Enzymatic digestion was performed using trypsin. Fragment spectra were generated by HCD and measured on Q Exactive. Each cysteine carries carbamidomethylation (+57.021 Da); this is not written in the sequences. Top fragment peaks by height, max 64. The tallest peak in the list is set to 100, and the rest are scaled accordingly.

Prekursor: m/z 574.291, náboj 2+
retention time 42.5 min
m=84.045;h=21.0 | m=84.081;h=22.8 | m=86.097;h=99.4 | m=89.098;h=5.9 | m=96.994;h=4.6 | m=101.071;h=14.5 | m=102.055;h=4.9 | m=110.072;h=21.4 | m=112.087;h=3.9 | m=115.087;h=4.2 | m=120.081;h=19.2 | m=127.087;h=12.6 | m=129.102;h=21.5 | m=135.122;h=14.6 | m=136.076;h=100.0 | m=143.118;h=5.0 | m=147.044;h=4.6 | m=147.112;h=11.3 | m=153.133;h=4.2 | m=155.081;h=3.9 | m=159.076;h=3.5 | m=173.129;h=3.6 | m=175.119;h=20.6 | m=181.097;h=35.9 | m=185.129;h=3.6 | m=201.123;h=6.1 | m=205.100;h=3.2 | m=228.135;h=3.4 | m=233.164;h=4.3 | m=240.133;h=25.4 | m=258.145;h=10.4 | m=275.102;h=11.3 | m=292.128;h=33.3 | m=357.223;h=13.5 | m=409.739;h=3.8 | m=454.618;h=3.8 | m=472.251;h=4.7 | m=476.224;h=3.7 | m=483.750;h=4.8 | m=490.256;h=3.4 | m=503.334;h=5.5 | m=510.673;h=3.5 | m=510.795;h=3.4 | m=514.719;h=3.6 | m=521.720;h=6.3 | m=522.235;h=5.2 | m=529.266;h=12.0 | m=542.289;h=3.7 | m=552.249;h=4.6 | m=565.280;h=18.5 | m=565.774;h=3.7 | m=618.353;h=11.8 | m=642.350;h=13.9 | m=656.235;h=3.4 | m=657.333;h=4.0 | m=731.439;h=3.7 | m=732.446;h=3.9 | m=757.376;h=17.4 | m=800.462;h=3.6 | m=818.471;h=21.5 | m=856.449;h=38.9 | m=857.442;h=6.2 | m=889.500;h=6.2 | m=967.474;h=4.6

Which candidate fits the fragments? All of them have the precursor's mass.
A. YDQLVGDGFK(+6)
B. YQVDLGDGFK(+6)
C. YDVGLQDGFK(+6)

YQVDLGDGFK(+6), listed as B.

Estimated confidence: 0.99
Peaks accounted for: 136.076 = imm. Y, 86.097 = imm. L/I, 856.449 = y8, 292.128 = b2, 84.045 = imm. Q-NH3, 120.081 = imm. F, 565.280 = precursor-H2O^2, 757.376 = y7, 135.122 = y1-H2O, 101.071 = imm. Q, 642.350 = y6, 357.223 = y3, 529.266 = y5, 275.102 = b2-NH3, 483.750 = y9-H2O^2, 472.251 = y4, 967.474 = y9-NH3, 153.133 = y1, 565.774 = precursor-NH3^2, 228.135 = int QV